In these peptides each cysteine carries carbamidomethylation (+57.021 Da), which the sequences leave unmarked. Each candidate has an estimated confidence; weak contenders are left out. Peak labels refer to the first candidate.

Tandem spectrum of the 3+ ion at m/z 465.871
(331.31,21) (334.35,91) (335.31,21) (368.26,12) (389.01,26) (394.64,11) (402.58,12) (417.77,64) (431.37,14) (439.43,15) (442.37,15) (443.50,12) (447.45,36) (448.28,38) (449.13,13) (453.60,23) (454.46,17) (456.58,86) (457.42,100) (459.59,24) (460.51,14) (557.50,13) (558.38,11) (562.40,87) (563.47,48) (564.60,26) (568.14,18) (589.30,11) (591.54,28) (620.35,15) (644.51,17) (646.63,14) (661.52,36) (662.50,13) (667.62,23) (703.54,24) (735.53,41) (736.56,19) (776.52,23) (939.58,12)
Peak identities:
- 457.42: b4
- 562.40: y4
- 417.77: b7(2+)
- 735.53: b6
- 661.52: y5
- 447.45: y3
- 389.01: y6(2+)
- 776.52: y6
- 331.31: y5(2+)
- 736.56: b6 isotope
- 644.51: y5-17
- 620.35: b5
- 439.43: b4-18
- 662.50: y5 isotope
- 368.26: b3-18 or b6(2+)
- 939.58: y7
What it could be:
1. HM[Oxidation]TAYDVDNWK: 0.99
Calculated mass: 1394.5925 Da
Explained intensity: 47%
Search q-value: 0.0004
Measured neutral mass: 1394.591 Da

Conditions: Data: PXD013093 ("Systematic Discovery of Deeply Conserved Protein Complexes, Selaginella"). The sample is from Selaginella moellendorffii. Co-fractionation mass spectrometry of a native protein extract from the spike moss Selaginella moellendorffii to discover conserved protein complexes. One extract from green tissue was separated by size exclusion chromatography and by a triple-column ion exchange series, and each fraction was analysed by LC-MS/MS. Recorded for this sample: run type: fraction series; material: green tissue; extract: native protein extract, size exclusion chromatography; fraction: SEC fraction 30. Proteins were proteolysed with trypsin. The peptides were measured on Orbitrap Fusion Lumos. Fragment masses are of low resolution, good to about 0.5 m/z.